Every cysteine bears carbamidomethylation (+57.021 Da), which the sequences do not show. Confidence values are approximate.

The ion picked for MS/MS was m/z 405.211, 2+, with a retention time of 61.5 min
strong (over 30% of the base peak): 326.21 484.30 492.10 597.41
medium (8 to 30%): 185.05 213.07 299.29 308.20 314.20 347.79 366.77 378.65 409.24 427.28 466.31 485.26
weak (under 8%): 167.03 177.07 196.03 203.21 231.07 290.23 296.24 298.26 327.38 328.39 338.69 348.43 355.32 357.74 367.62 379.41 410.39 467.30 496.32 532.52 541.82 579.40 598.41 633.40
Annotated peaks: y2 +TG (177.07), y3 +H (314.20), y4 +I (427.28), y5 +G (484.30), y6 +L (597.41), y6(2+) (299.29), y7(2+) +P (347.79), b2 +DP (213.07), b3 +L (326.21), b5 +GI (496.32), b6 +H (633.40), y3-H2O (296.24), y4-H2O (409.24), y5-H2O (466.31), y6-H2O (579.40), b3-H2O (308.20), a2 (185.05), a3 (298.26), y4-H2O M+1 (410.39), y5-H2O M+1 (467.30), y5 M+1 (485.26), y6 M+1 (598.41)
Sequence: DPLGIHTG, 0.99
Modified residues: none
Intensity explained: 71%
Bond coverage: 6 of 7
Residues whose order the peaks leave open: T7-G8

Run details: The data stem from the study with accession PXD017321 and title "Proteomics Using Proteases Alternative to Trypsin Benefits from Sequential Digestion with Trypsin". Sample organism: Schizosaccharomyces pombe OY26. Experimental condition: strain: oy26; material: whole cell lysate; extract: in-gel digest with AspN. The peptides result from digestion with Asp-N. The peptide ions were fragmented by CID; the mass spectrometer was LTQ Orbitrap Elite. MS2 resolution: low (0.5 m/z tolerance).